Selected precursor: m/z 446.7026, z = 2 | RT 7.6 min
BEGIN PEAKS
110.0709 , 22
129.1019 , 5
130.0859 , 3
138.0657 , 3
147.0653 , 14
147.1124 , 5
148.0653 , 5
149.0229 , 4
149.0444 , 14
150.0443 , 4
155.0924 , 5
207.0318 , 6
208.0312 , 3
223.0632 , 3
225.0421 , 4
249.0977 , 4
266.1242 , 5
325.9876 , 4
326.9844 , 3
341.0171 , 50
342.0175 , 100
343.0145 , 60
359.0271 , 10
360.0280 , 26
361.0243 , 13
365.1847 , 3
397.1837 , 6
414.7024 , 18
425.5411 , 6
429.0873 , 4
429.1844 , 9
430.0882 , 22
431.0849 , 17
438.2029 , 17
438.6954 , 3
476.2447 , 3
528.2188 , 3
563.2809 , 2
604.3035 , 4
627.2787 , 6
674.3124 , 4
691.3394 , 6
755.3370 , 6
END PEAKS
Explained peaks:
110.0709 immonium H
129.1019 y1-H2O
130.0859 y1-NH3
147.1124 y1
249.0977 b2-NH3
266.1242 b2
365.1847 y3
414.7024 precursor-CH4SO++
528.2188 b4
563.2809 y5-CH4SO
627.2787 y5
691.3394 y6-CH4SO
755.3370 y6
Proposed peptide: HQFDM[+15.9949]AK
Confidence in the match: probable, 90%
Modified residues: oxidation on M5
Calculated monoisotopic mass: 891.3909 Da
Cleavages seen: 4 of 6
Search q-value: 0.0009
Taxon: Escherichia coli

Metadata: Material from Escherichia coli was analysed. Digestion enzyme: trypsin. Data acquired on Orbitrap Astral.